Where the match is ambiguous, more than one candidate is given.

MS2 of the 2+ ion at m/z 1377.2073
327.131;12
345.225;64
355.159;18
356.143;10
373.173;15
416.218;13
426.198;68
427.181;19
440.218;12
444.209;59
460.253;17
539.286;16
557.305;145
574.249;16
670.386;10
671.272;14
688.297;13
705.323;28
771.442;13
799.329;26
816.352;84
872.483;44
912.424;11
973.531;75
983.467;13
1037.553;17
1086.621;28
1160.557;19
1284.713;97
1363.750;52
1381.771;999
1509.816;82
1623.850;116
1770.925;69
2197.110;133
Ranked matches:
* SVDAAIPEEAFNQPPTLTTTLPN(deam)GIR | 0.99
Elemental formula: C121H193N31O42
Theoretical neutral mass: 2752.3919 Da
Bonds covered: 16 of 25
Order not fixed by the main ion series: S1-A4, I6-E9, P15-T16, G24-R26
Fragment annotation:
345.225 → y3
355.159 → b4-H2O
356.143 → internal PEE
373.173 → b4
426.198 → b5-H2O
427.181 → internal PEEA
444.209 → b5
460.253 → y4
539.286 → b6-H2O
557.305 → y5
574.249 → internal PEEAF
670.386 → y6
688.297 → internal PEEAFN
771.442 → y7
872.483 → y8
912.424 → b9
973.531 → y9
983.467 → b10
1086.621 → y10
1284.713 → y12
1363.750 → y13-H2O
1381.771 → y13
1509.816 → y14
1623.850 → y15
1770.925 → y16
2197.110 → b21

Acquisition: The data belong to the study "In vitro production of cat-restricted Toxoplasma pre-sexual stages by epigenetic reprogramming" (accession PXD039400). Species listed for the study: Homo sapiens and Toxoplasma gondii RH. Experimental condition: strain: RH AP2XII-1 mAID / AP2XI-2 mAID; material: infected human foreskin fibroblast cells; genotype: AP2XII-1 and AP2XI-2 conditional double knockdown (auxin-inducible degron); treatment: indole-3-acetic acid (AP2 depletion); time: 48 h; medium: DMEM with 10% fetal bovine serum. The proteins were cleaved with trypsin. Acquisition instrument: Q Exactive HF.